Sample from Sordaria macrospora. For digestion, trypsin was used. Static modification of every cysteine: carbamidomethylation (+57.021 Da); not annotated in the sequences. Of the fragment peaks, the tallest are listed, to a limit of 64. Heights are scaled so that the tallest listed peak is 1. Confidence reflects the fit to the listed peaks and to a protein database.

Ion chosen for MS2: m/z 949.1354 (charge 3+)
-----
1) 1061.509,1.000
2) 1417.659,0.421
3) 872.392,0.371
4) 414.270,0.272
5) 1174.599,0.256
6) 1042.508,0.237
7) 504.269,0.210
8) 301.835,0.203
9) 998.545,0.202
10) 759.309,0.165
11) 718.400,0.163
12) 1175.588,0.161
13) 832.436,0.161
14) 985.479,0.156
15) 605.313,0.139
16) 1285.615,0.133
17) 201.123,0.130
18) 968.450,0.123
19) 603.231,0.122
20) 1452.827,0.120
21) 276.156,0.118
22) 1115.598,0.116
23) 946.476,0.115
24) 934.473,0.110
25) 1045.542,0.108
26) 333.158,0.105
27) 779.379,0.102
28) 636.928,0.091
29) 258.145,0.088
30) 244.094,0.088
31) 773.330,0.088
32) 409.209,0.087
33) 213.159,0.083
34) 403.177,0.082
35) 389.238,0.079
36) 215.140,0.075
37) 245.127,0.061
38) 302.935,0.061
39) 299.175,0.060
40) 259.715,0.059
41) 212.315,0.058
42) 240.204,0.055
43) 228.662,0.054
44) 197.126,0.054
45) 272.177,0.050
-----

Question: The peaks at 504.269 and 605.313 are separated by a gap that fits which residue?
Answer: For a gap of 101.044, the match is threonine (T), with residue mass 101.048.

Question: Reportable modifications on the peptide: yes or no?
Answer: Yes, this peptide has deamidation on N5.

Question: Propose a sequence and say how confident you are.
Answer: VTDGN(deam)DGVIIGVSSIDQLDNNLTDLEK (prob. 0.90)

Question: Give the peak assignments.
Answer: 197.126 = internal-LT-H2O, 201.123 = b2, 213.159 = internal-VI, 215.140 = internal-LT, 244.094 = internal-DQ, 258.145 = y2-H2O, 276.156 = y2, 389.238 = y3, 504.269 = y4, 603.231 = b6, 605.313 = y5, 718.400 = y6, 759.309 = b8, 832.436 = y7, 872.392 = b9, 946.476 = y8, 968.450 = b10-NH3, 985.479 = b10, 1042.508 = b11, 1061.509 = y9, 1174.599 = y10, 1285.615 = y11-NH3, 1417.659 = y12

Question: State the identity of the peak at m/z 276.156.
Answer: The signal at m/z 276.156 corresponds to y2, namely the last 2 residues (EK), charge 1+.